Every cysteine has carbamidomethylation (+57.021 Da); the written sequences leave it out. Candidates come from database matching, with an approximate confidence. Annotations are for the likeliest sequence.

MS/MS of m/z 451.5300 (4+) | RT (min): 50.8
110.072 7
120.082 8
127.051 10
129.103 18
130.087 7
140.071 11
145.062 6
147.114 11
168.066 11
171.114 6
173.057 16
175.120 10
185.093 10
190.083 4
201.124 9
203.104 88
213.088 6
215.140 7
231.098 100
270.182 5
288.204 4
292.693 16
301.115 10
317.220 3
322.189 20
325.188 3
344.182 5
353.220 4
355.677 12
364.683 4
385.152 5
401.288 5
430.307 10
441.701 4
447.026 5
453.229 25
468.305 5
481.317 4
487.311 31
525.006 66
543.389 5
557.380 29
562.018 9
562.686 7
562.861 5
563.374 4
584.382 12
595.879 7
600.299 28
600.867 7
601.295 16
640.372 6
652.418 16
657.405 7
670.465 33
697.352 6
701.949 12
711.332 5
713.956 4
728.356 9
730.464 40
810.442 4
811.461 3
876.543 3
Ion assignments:
y1 +K: 147.11
y5: 584.38
y5²⁺: 292.69
y10²⁺: 595.88
y11²⁺ +L: 652.42
y12²⁺ +V: 701.95
y12³⁺: 468.31
y13²⁺ +G: 730.46
y13³⁺: 487.31
y14³⁺ +I: 525.01
b2 +TE: 231.10
b3 +I: 344.18
y1-H2O: 129.10
y1-NH3: 130.09
b2-H2O: 213.09
a2: 203.10
precursor-H2O⁴⁺: 447.03
int(IG): 171.11
int(LS): 201.12
int(IGV): 270.18
int(PNI): 325.19
immonium H: 110.07
Top hit: TEIGVLLRLSHPNIIK
Reliability: good, 90%
Modifications: none | Chemical formula: C82H143N23O22 | Error: +7.2 ppm | Share of listed intensity explained: 55% | Bond coverage: 7 of 15 | Source protein: Calcium/calmodulin-dependent protein kinase type IV (CAMK4, Q16566) | Taxon: Homo sapiens

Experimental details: The sample originates from Homo sapiens. Proteins were digested with trypsin. Precursor fragmentation: HCD.